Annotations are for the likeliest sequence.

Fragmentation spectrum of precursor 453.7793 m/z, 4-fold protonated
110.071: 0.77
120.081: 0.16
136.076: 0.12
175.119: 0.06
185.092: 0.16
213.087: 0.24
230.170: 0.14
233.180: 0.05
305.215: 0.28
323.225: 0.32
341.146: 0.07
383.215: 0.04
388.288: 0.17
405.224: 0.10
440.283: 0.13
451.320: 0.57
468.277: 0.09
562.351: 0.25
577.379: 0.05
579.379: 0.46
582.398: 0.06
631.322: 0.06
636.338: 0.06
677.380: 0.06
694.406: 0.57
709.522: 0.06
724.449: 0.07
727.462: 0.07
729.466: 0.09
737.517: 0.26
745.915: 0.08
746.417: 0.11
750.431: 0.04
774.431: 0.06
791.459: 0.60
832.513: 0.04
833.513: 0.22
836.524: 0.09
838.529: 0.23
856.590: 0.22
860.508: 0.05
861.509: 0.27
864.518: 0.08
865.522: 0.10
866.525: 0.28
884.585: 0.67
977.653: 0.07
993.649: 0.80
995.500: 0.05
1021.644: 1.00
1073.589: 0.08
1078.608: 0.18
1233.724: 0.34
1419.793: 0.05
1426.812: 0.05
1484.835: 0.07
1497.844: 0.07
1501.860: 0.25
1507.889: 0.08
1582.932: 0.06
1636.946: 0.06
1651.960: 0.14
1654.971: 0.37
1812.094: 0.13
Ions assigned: imm. H at 110.071, imm. F at 120.081, int. PD-CO at 185.092, int. PD at 213.087, tag ion at 305.215, int. PDQ at 341.146, y1 at 451.320, y2-NH3 at 562.351, y2 at 579.379, y3-NH3 at 677.380, y3 at 694.406, a1 at 709.522, b1 at 737.517, y4-NH3 at 774.431, y4 at 791.459, a2 at 856.590, b2 at 884.585, a3 at 993.649, b3 at 1021.644, b5 at 1233.724, prec at 1812.094
Candidates:
1. (tmtpro)-K(tmtpro)FHPDQK(tmtpro) - secure
Modified residues: a TMTpro tag on the N-terminus, a TMTpro tag on K1 and a TMTpro tag on K7
Calculated mass: 1811.0875 Da
Precursor mass error: +0.3 ppm
Backbone bonds with an ion: 6 of 6
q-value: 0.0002
Organism: Rattus norvegicus

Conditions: Species of origin: Rattus norvegicus. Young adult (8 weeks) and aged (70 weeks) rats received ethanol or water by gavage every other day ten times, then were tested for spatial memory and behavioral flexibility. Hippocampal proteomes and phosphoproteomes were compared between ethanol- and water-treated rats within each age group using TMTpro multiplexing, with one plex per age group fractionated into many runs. Conditions of this sample: material: hippocampus; time: young adult (8 weeks old at start); tmt mix: ethanol gavage and water gavage rats; fraction: 14. Proteins were subjected to digestion with trypsin. Acquisition was done on Q Exactive HF.